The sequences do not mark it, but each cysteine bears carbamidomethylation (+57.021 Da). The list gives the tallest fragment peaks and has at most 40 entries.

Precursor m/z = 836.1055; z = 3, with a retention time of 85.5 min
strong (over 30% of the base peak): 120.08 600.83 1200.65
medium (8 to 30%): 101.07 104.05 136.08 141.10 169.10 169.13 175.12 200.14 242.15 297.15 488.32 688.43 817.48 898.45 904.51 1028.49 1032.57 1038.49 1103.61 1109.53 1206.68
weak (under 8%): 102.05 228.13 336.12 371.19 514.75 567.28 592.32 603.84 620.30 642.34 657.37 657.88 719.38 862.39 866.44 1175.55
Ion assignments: 101.07 is immonium Q; 102.05 is immonium E; 120.08 is immonium F; 141.10 is internal PA-CO; 169.10 is internal PA; 175.12 is y1+; 242.15 is b2+; 297.15 is internal PAQ; 371.19 is b3+; 488.32 is y4+; 592.32 is y11-NH3++; 600.83 is y11++; 642.34 is b6+; 657.37 is y12++; 657.88 is y12++ iso1; 688.43 is y6+; 817.48 is y7+; 904.51 is y8+; 1028.49 is b10-H2O+; 1032.57 is y9+; 1103.61 is y10+; 1175.55 is b11-H2O+; 1200.65 is y11+
First choice: IQEASLSTESFLPAQSESISLIR
Match confidence: high, 99%
Modified residues: none | Formula: C109H180N28O39 | Backbone bonds with an ion: 12 of 22 | Protein match: Centriolar coiled-coil protein of 110 kDa (CCP110, O43303) | Location: 15-37

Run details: Sample origin: Homo sapiens. The peptides come from proteins digested with trypsin. For these spectra the fragmentation method was HCD.